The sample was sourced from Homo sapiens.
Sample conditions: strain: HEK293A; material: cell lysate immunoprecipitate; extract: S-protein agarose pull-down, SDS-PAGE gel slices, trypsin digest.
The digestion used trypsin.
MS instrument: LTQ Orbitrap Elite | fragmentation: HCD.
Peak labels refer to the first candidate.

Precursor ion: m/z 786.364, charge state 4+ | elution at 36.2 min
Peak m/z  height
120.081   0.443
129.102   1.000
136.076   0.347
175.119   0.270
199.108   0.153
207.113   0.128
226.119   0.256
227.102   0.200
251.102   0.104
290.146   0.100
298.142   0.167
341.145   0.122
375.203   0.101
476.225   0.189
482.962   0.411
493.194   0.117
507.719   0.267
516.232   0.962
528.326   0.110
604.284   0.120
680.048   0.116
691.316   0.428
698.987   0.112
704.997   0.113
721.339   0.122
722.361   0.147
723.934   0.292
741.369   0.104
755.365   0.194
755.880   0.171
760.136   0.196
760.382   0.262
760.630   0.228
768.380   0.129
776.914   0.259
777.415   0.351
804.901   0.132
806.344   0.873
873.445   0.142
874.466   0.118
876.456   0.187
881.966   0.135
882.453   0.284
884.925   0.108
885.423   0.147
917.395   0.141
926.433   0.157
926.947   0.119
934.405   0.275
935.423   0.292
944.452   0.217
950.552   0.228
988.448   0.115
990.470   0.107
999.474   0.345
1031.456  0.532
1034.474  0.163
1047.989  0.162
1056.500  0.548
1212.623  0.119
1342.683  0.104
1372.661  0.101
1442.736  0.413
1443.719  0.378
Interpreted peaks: 120.081 -> imm. F; 136.076 -> imm. Y; 175.119 -> y(1); 207.113 -> a(2); 226.119 -> PQ internal; 251.102 -> SY internal; 290.146 -> y(2); 341.145 -> PQD internal; 476.225 -> y(3); 507.719 -> y(8)-NH3²⁺; 516.232 -> y(8)²⁺; 604.284 -> y(4); 691.316 -> y(5); 721.339 -> b(6); 755.365 -> b(12)²⁺; 804.901 -> b(13)²⁺; 806.344 -> y(6); 884.925 -> b(14)²⁺; 885.423 -> b(14)²⁺ iso1; 926.433 -> b(15)-H2O²⁺; 934.405 -> y(7); 990.470 -> b(8)-NH3; 999.474 -> b(16)²⁺; 1031.456 -> y(8); 1047.989 -> b(17)-NH3²⁺; 1056.500 -> b(17)²⁺; 1372.661 -> b(11)
Rank 1: FSSYHVK[+57.0215]TAFFHVC[+57.0215]TQNPQDSQWDR (prob. 30%); else [+57.0215]-FSSYHVKTAFFHVC[+57.0215]TQNPQDSQWDR (prob. 20%); else FSSYH[+57.0215]VKTAFFHVC[+57.0215]TQNPQDSQWDR (prob. 10%); else FSSYHVKTAFFH[+57.0215]VC[+57.0215]TQNPQDSQWDR (prob. 5%); else none of these (prob. 35%)
These differ only in where the modification sits.